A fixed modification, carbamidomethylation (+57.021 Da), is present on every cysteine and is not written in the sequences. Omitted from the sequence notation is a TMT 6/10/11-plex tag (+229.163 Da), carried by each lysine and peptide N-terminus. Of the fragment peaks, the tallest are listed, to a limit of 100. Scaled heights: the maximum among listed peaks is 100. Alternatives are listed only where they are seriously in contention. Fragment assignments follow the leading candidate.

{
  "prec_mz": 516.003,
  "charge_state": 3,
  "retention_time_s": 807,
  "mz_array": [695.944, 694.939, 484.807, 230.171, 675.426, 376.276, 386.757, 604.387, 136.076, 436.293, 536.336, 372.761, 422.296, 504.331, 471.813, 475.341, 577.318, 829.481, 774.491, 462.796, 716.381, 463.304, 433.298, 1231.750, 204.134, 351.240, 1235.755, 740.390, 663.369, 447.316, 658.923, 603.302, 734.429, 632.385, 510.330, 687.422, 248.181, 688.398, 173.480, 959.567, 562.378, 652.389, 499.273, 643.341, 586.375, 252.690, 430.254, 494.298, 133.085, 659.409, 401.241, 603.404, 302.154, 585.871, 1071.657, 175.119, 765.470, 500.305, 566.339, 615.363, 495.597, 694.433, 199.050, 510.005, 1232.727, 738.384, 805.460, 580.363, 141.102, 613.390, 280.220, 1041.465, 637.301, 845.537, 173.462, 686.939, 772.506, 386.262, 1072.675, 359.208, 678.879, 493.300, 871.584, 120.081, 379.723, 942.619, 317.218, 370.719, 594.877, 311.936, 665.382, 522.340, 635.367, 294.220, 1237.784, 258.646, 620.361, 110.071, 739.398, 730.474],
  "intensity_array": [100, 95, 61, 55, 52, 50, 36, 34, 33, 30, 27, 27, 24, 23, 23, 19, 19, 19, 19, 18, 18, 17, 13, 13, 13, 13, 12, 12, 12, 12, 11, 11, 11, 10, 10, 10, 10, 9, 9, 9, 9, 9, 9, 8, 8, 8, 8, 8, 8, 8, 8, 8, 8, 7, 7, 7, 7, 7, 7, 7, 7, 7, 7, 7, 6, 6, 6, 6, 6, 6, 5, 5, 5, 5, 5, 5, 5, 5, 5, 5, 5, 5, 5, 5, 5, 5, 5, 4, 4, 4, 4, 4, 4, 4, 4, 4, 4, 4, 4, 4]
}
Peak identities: y1+ +K (376.28), y2+ +V (475.34), y3+ +E (604.39), y4+ +A (675.43), y5+ +V (774.49), y6+ +A (845.54), y7+ +N (959.57), b1++ +K (294.22), b2++ +N (351.24), b3+ +A (772.51), b3++ (386.76), b4+ +V (871.58), b4++ (436.29), b5+ +A (942.62), b5++ (471.81), b6+ +E (1071.66), b6++ (536.34), b7++ +V (585.87), y3-H2O+ (586.38), b5-NH3++ (463.30), p-H2O+++ (510.01), p-NH3+++ (510.33), cleaved tag (230.17)
ID: KNAVAEVK (firm)
Mods: only the fixed ones; Share of listed intensity explained: 33%; Source protein: Uncharacterized protein (CHLRE_09g407700v5, A0A2K3DFE4); Neutral mass: 1544.987 Da

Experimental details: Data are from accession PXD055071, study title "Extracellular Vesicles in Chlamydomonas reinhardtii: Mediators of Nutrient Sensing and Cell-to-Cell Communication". Organism(s): Chlamydomonas reinhardtii. Experimental condition: material: extracellular vesicles from culture medium. The protease used was trypsin. MS/MS on Orbitrap Fusion, fragmentation by HCD.